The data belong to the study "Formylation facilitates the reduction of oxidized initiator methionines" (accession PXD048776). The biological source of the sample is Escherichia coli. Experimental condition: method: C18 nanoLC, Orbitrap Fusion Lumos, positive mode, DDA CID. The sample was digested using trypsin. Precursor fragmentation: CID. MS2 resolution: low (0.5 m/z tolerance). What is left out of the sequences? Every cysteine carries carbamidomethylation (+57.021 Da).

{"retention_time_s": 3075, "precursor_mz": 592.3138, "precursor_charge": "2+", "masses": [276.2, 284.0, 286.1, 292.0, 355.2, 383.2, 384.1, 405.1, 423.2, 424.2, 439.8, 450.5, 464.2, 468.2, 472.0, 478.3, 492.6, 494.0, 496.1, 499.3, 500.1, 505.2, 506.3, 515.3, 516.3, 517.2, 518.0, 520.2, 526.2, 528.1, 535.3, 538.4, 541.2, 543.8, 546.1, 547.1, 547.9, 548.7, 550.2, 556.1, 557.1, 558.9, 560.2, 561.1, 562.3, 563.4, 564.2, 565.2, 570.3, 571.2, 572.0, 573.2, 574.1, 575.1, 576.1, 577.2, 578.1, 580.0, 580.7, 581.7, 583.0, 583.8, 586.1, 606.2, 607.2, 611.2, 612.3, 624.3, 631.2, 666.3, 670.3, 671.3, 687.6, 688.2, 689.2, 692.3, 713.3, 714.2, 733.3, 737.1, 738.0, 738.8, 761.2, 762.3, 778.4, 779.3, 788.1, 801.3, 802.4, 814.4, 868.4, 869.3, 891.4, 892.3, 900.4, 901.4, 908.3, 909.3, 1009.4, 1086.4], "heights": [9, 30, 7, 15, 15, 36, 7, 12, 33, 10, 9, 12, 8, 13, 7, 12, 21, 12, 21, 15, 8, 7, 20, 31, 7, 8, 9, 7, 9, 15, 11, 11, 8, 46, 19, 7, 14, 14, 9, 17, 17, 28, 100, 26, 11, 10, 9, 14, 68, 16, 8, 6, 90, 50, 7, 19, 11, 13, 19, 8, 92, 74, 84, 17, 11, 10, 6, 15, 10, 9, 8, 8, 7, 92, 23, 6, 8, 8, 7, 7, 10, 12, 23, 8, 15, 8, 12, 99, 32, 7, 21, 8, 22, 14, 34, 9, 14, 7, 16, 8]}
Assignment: PGEVLQHFTR
Probability correct: 99%
PTMs: none
Elemental formula: C53H82N16O15
Monoisotopic mass: 1182.6146 Da
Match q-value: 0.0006
Observed mass: 1182.613 Da
Termini: one end was not made by the enzyme
Stretches of unproven order: none
Peak identities: [(276.2, "y2 +TR"), (423.2, "y3 +F"), (560.2, "y4 +H"), (688.2, "y5 +Q"), (801.3, "y6 +L"), (900.4, "y7 +V"), (515.3, "y8++ +E"), (1086.4, "y9 +G"), (543.8, "y9++"), (284.0, "b3 +PGE"), (383.2, "b4 +V"), (496.1, "b5 +L"), (624.3, "b6 +Q"), (761.2, "b7 +H"), (908.3, "b8 +F"), (1009.4, "b9 +T"), (505.2, "b9++"), (606.2, "b6-H2O"), (891.4, "b8-NH3"), (355.2, "a4"), (733.3, "a7"), (583.0, "prec-H2O++"), (384.1, "b4 isotope"), (424.2, "y3 isotope"), (561.1, "y4 isotope"), (689.2, "y5 isotope"), (762.3, "b7 isotope"), (802.4, "y6 isotope"), (892.3, "b8-NH3 isotope"), (901.4, "y7 isotope"), (909.3, "b8 isotope")]